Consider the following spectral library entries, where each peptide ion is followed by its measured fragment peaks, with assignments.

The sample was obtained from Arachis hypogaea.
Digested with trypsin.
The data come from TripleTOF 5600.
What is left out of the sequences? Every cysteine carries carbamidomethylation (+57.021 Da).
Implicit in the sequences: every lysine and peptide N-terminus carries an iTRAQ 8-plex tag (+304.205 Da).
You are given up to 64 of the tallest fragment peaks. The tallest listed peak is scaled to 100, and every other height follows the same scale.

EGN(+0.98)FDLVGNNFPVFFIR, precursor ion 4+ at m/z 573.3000
103.0533	9	?
130.0611	5	?
136.0715	8	?
145.0990	4	?
147.1074	7	?
153.1053	7	?
169.1296	15	?
172.0662	5	?
175.1165	13	y1
197.1279	18	internal PV
201.1222	12	internal DL-CO
201.1805	5	?
219.1922	9	?
229.1167	9	internal DL
234.1228	4	?
235.1054	8	?
241.0890	5	?
259.0917	4	?
267.1477	6	?
269.0887	7	?
271.1708	7	?
286.1112	7	internal GNN
288.1996	7	y2
295.1400	8	?
305.2097	7	whole tag
344.1912	6	?
345.2003	4	?
371.1341	8	?
381.1628	6	?
405.1985	4	?
418.2987	4	?
434.2366	19	?
434.2561	27	b1
435.2742	9	y3
451.3139	10	?
463.2608	7	y7++
491.2749	21	b2
564.2808	6	?
582.3215	5	?
582.3366	15	y4
582.3557	15	?
606.2869	18	?
606.3067	37	b3
637.8204	4	?
681.4057	12	y5
681.4212	10	?
753.3660	7	b4
761.4465	5	y6-NH3
778.4323	17	?
778.4622	100	y6
778.4653	5	?
778.4935	15	?
778.5135	8	?
868.3657	11	?
868.4028	47	b5
868.4310	17	?
925.5234	6	y7
981.4725	14	b6
982.4958	7	?
1039.5760	7	y8
1080.5699	4	b7
1193.6140	5	y10-NH3
1210.6227	8	y10
1210.6582	5	?
Chance of being right: 99%